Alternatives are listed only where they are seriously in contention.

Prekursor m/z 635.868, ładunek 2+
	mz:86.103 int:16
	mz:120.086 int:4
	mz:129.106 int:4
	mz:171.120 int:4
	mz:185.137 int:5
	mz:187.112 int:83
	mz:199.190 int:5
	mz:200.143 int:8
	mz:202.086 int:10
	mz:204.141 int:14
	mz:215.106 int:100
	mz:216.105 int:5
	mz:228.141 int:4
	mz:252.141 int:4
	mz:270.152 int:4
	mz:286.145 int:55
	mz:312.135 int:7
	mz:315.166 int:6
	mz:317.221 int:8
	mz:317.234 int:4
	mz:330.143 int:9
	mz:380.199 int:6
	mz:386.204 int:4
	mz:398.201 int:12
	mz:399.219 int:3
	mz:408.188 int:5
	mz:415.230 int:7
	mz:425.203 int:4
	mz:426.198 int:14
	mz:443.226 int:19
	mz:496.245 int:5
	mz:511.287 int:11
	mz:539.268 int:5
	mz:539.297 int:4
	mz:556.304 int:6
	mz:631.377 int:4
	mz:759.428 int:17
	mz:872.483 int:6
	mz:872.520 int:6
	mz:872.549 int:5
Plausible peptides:
- DVAIIGASNIIGK	99%
Elemental formula: C56H99N15O18 | Bonds covered: 7 of 12 | Protein: Bifunctional protein FolD (folD, P56467) | Order taken from the database: D1-V2, G6-A7, S8-I10, G12-K13
Annotated peaks: {"204.14": "y2+", "317.22": "y3+", "631.38": "y6+", "759.43": "y8+", "872.52": "y9+", "215.11": "b2+", "286.15": "b3+", "399.22": "b4+", "129.11": "y1-H2O+", "187.11": "a2+", "202.09": "internal SN", "315.17": "internal SNI", "330.14": "internal GASN", "386.20": "internal ASNI", "216.11": "b2+ isotope"}

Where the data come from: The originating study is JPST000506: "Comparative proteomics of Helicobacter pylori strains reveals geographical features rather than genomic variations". Sample details: organism: Helicobacter pylori. The proteins underwent trypsin digestion.